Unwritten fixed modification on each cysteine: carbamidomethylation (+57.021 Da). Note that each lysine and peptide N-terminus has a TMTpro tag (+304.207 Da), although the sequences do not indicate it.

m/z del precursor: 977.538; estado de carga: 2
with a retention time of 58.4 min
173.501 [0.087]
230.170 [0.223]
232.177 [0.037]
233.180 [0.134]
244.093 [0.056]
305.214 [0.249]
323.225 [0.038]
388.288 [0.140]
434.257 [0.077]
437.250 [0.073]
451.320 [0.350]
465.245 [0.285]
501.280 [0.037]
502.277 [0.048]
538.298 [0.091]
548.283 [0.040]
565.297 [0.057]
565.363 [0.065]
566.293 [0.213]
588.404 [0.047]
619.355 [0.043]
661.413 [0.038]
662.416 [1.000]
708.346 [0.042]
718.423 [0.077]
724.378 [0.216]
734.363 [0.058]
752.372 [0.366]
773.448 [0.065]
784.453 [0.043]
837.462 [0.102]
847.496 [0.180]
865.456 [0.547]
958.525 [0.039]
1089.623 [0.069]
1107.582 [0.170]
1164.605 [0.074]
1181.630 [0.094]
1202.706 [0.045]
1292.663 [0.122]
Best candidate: CTWLIEGQPNK [99%]
Modifications: only the fixed ones; Elemental formula: C75[13C]14H142N18[15N]4O24S; Monoisotopic mass: 1953.0639 Da; Share of listed intensity explained: 77%; Bond coverage: 9 of 10; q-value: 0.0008; Source protein: Attractin (Atrn, Q99J86); Residues: 161-171; Order not shown by the fragments: I5-E6
Annotated peaks: 305.21: tag ion, 437.25: a1, 451.32: y1, 465.25: b1, 538.30: a2, 548.28: b2-H2O, 565.36: y2, 566.29: b2, 662.42: y3, 724.38: a3, 734.36: b3-H2O, 752.37: b3, 773.45: y4-NH3, 837.46: a4, 847.50: y5, 865.46: b4, 958.53: y6-H2O, 1089.62: y7, 1107.58: b6, 1164.61: b7, 1202.71: y8, 1292.66: b8

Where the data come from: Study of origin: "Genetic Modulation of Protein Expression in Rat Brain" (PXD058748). Sample organism: Rattus norvegicus. Peptides were generated by digestion with trypsin. Fragmentation by HCD; spectra measured on Orbitrap Fusion.